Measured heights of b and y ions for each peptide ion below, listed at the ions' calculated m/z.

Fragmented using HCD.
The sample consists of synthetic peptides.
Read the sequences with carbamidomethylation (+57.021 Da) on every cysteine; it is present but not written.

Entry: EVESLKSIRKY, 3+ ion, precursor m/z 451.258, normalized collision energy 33
666.393 | 999 (y(5))
562.327 | 769 (y(9)++)
497.806 | 669 (y(8)++)
794.488 | 390 (y(6))
397.748 | 380 (y(6)++)
454.290 | 210 (y(7)++)
579.361 | 170 (y(4))
466.277 | 140 (y(3))
585.846 | 130 (b(10)++)
229.118 | 100 (b(2))
611.861 | 100 (y(10)++)
182.081 | 80 (y(1))
333.700 | 80 (y(5)++)
310.176 | 60 (y(2))
907.572 | 50 (y(7))
521.798 | 40 (b(9)++)
994.604 | 20 (y(8))

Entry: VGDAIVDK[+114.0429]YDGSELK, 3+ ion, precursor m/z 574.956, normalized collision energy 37
811.383 | 999 (y(7))
533.293 | 819 (y(5))
648.320 | 749 (y(6))
147.113 | 739 (y(1))
1168.548 | 619 (y(9))
272.124 | 609 (b(3))
1267.616 | 500 (y(10))
260.197 | 450 (y(2))
157.097 | 370 (b(2))
1053.521 | 310 (y(8))
343.161 | 270 (b(4))
527.264 | 140 (y(8)++)
476.271 | 130 (y(4))
456.245 | 100 (b(5))
634.312 | 100 (y(10)++)

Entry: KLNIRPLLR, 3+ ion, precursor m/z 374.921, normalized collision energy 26
497.830 | 999 (y(8)++)
498.340 | 549 (y(4))
441.288 | 370 (y(7)++)
175.119 | 40 (y(1))
384.266 | 30 (y(6)++)
288.203 | 20 (y(2))

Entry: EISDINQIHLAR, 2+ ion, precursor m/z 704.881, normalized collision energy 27
851.485 | 999 (y(7))
583.817 | 959 (y(10)++)
1166.628 | 959 (y(10))
496.299 | 769 (y(4))
482.788 | 350 (y(8)++)
445.193 | 340 (b(4))
359.240 | 330 (y(3))
609.383 | 330 (y(5))
246.156 | 320 (y(2))
737.442 | 280 (y(6))
964.569 | 270 (y(8))
1079.596 | 220 (y(9))
243.134 | 210 (b(2))
175.119 | 180 (y(1))
540.301 | 170 (y(9)++)
1050.521 | 150 (b(9))
426.246 | 110 (y(7)++)
640.359 | 110 (y(11)++)
913.463 | 60 (b(8))
1234.643 | 50 (b(11))
558.277 | 40 (b(5))
800.378 | 40 (b(7))
1163.605 | 40 (b(10))

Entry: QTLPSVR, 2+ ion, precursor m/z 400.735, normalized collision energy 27
458.272 | 999 (y(4))
229.640 | 470 (y(4)++)
571.356 | 250 (y(5))
361.219 | 130 (y(3))
175.119 | 70 (y(1))
230.114 | 60 (b(2))
672.404 | 60 (y(6))
286.182 | 30 (y(5)++)
274.187 | 20 (y(2))
343.198 | 20 (b(3))

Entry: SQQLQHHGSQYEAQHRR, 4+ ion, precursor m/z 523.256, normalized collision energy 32
616.300 | 999 (y(10)++)
684.829 | 912 (y(11)++)
216.098 | 565 (b(2))
582.956 | 478 (y(14)+++)
753.359 | 456 (y(12)++)
625.642 | 434 (y(15)+++)
502.575 | 413 (y(12)+++)
334.191 | 282 (y(5)++)
456.889 | 282 (y(11)+++)
175.119 | 174 (y(1))
817.388 | 174 (y(13)++)
344.156 | 130 (b(3))
587.789 | 130 (y(9)++)
545.261 | 87 (y(13)+++)
480.244 | 65 (y(7)++)
544.273 | 65 (y(8)++)